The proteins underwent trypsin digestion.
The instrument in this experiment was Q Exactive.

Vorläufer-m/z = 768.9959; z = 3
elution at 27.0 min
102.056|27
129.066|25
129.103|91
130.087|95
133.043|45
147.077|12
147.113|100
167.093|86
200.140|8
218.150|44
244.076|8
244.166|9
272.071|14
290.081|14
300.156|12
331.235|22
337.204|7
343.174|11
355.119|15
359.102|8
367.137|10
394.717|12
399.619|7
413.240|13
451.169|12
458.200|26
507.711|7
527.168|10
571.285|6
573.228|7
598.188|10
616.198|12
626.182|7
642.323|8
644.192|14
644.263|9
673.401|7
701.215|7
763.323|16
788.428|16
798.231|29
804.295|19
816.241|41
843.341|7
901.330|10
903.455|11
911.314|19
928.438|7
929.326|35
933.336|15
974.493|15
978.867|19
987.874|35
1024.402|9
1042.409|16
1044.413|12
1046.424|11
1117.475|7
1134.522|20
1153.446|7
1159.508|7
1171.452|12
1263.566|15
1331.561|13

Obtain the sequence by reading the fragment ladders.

Precursor m/z = 768.9959, charge = 3+, neutral mass = 2303.966 Da.

Reading the y ions from the C-terminus, with water plus a proton (19.018) as the start:
y1 147.113: +128.095 = K
y2 218.150: +71.037 = A
y3 331.235: +113.085 = L/I
y(n) 673.401: +342.166 = maybe R + W; order not shown
y(n) 788.428: +115.027 = D
y(n) 903.455: +115.027 = D
y(n) 974.493: +71.038 = A
y(n) 1134.522: +160.029 = C(+57.02)
y(n) 1263.566: +129.044 = E
The gap from the last y ion to the whole peptide (MH+) is 1041.41, which corresponds to residues left unassigned

b ions: N-terminus first, starting mass one proton (1.007):
b2 290.081: +289.074 = maybe C(+57.02) + E; order not shown
b(n) 644.192: +354.111 = residues left unassigned
b(n) 701.215: +57.023 = G
b(n) 816.241: +115.026 = D
b(n) 929.326: +113.085 = L/I
b(n) 1042.409: +113.083 = L/I
b(n) 1171.452: +129.043 = E

The steps fix [289.074][354.111]GDLLEC[Carbamidomethyl]ADD[342.166]LAK, where a mass stands for residues that they leave open. Read L as L or I.

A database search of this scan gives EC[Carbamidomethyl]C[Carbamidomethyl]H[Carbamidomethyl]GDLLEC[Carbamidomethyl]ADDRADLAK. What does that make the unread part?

289.074 = EC[Carbamidomethyl] (calculated 289.073)
354.111 = C[Carbamidomethyl]H[Carbamidomethyl] (calculated 354.111)
342.166 = RAD (calculated 342.165)
Total: 2303.957 Da calculated, 2303.966 Da from the precursor.

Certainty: probable, 90%
Ion assignments: y1+ 147.113, y1-NH3+ 130.087, y1-H2O+ 129.103, imm C(cam) 133.043, y2+ 218.150, b6+ 816.241, b7+ 929.326, b16++ 987.874, b6-H2O+ 798.231, a1+ 102.056, ADDR internal 458.200, y3+ 331.235, y10+ 1134.522, b16-H2O++ 978.867, b7-H2O+ 911.314, b8+ 1042.409, y7+ 788.428, precursor-NH3+++ 763.323, y9+ 974.493, C[Carbamidomethyl]H[Carbamidomethyl] internal 355.119, y11+ 1263.566, b2+ 290.081, b2-H2O+ 272.071, b4+ 644.192, b17++ 1044.413, ADL internal 300.156, y7++ 394.717, b9+ 1171.452, a4+ 616.198, DRA internal 343.174, y8+ 903.455, H[Carbamidomethyl]GD internal 367.137, C[Carbamidomethyl]H[Carbamidomethyl]GD internal 527.168, a7+ 901.330, b8-H2O+ 1024.402, y2-H2O+ 200.140, b5+ 701.215, b4-H2O+ 626.182, b6-H2O++ 399.619, y6+ 673.401, b9-H2O+ 1153.446, y16++ 928.438, y6++ 337.204